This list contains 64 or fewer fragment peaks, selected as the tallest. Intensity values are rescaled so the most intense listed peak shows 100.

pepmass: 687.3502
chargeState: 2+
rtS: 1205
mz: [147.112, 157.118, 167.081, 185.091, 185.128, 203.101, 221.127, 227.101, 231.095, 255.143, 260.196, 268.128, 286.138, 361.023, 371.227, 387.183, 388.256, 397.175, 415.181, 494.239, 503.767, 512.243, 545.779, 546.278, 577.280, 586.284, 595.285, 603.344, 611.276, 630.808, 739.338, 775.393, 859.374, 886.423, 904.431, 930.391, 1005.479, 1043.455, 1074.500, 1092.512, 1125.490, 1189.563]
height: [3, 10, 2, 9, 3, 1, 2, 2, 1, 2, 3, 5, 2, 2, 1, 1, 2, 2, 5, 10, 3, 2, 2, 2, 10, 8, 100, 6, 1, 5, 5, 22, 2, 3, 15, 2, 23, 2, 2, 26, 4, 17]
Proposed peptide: LAPSTEGDSQQLK
Assignment confidence: 0.99
Mods: none; Elemental formula: C57H96N16O23; Monoisotopic mass: 1372.6834 Da; Error: +1.8 ppm; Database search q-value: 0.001; Residues the ladder does not order: G7-D8, S9-Q10
Fragment assignments:
y1	147.112
int(PS-H2O)	167.081
int(PS)	185.091
b2	185.128
int(TE-CO)	203.101
int(TE)	231.095
y2	260.196
int(PST-H2O)	268.128
int(PST)	286.138
y3-NH3	371.227
y3	388.256
int(PSTE)	415.181
y9-H2O 2+	494.239
y11-H2O 2+	586.284
y11 2+	595.285
y5	603.344
y12 2+	630.808
y7	775.393
y8-H2O	886.423
y8	904.431
y9	1005.479
y10-H2O	1074.500
y10	1092.512
y11	1189.563

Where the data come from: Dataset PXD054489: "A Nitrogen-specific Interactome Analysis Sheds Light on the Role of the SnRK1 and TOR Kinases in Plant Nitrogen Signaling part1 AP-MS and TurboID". Origin (species): Arabidopsis thaliana. Proteins were proteolysed with trypsin. Acquisition instrument: Q Exactive.